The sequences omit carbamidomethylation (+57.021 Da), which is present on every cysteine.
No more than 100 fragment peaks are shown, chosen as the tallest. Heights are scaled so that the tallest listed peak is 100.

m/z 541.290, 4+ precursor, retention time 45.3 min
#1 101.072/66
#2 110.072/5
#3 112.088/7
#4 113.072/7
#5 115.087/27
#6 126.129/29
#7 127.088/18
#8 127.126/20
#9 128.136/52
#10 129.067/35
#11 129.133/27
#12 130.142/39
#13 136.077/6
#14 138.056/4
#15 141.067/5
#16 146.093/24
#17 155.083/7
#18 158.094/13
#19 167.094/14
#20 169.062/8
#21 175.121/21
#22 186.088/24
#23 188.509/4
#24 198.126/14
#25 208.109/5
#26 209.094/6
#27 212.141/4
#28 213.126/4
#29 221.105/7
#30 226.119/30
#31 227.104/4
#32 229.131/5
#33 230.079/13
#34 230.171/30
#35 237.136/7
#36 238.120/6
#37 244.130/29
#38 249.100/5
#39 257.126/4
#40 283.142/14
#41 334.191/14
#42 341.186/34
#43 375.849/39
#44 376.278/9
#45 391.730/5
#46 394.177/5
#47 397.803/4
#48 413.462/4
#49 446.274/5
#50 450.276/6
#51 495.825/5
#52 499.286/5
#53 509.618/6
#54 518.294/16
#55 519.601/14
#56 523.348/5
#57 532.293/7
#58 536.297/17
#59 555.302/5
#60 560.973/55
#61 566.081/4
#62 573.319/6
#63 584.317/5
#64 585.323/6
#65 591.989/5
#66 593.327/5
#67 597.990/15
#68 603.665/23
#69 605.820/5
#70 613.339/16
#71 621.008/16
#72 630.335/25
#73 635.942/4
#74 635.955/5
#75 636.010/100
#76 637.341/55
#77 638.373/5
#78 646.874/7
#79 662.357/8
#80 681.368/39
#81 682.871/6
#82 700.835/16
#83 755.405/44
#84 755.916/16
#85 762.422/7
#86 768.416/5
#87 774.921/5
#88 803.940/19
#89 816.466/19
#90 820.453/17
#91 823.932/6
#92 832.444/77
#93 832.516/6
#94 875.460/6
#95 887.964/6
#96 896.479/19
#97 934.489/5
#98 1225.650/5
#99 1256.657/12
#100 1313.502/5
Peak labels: 636.010 = y18³⁺, 832.444 = y16-NH3²⁺, 101.072 = a2, 560.973 = y16³⁺, 637.341 = y12²⁺, 755.405 = y14-NH3²⁺, 681.368 = y6, 129.067 = b2, 341.186 = y3, 226.119 = y2-H2O, 244.130 = y2, 186.088 = internal GQ, 603.665 = y17³⁺, 803.940 = y15-NH3²⁺, 896.479 = y17-NH3²⁺, 127.088 = internal GP-CO, 820.453 = y7-NH3, 283.142 = internal GQP, 158.094 = internal GQ-CO, 1256.657 = y12-NH3, 112.088 = Imm-R-NH3, 155.083 = internal GP, 509.618 = y14³⁺, 584.317 = y5, 229.131 = a3, 934.489 = y9-NH3, 227.104 = y2-NH3, 257.126 = b3
Likeliest peptide: AGQPQGPPRPPQGGRPSRPPQ
How sure: 0.99
Modified residues: none; Chemical formula: C92H148N34O27; Calculated mass: 2161.1253 Da; Share of listed intensity explained: 49%; Neutral mass: 2161.131 Da; Order not shown by the fragments: A1-G2, G6-P7, P8-R9, P10-R15, S17-R18, P20-Q21

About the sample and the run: Derived from Homo sapiens. Sample conditions: material: induced sputum supernatant. For these spectra the fragmentation method was HCD.